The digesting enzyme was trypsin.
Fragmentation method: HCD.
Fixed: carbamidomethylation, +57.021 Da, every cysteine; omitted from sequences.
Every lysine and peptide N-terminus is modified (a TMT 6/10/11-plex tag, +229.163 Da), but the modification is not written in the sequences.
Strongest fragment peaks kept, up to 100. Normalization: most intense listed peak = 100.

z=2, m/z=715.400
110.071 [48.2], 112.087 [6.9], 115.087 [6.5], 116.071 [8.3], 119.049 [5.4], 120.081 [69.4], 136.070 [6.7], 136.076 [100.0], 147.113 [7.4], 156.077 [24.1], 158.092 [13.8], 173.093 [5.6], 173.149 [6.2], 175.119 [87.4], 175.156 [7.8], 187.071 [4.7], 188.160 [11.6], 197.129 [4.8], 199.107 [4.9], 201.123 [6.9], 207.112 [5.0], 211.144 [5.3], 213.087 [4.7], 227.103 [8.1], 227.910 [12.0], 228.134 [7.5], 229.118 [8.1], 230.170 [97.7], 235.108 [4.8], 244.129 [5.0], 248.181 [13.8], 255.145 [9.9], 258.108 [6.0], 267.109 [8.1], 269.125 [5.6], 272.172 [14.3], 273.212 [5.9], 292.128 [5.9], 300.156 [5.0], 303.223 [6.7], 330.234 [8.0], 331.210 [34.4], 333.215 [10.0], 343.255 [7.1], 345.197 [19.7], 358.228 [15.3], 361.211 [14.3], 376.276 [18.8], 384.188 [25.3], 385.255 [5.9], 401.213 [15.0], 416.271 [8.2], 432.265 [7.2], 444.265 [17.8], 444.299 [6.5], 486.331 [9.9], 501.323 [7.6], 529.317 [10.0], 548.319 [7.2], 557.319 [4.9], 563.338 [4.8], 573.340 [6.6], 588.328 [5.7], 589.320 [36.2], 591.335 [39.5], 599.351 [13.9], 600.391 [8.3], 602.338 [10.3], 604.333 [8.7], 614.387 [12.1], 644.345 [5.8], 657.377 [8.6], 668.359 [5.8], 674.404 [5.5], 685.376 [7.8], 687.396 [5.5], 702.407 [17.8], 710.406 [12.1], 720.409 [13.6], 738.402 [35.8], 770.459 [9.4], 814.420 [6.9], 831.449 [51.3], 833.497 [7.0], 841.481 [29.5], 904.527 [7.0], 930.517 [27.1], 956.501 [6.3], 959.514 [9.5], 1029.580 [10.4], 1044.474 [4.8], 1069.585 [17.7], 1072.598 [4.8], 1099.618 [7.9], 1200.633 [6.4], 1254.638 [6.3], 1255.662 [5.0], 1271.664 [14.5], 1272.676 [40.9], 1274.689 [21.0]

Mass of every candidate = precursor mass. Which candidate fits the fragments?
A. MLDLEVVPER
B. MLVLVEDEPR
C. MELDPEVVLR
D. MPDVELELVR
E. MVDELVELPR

A; MLDLEVVPER. Matching b and y ions: 13 for A, 8 for B, 5 for C, 4 for D and 6 for E.

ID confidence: secure
Peak labels: imm R-NH3 at 112.09; y1-NH3 at 158.09; y1 at 175.12; cleaved tag at 230.17; a1 at 333.22; b1 at 361.21; y3-NH3 at 384.19; y3 at 401.21; b3 at 589.32; y5 at 599.35; b4 at 702.41; b5 at 831.45; y7 at 841.48; b6 at 930.52; y8 at 956.50; b7 at 1029.58; y9 at 1069.59; b9 at 1255.66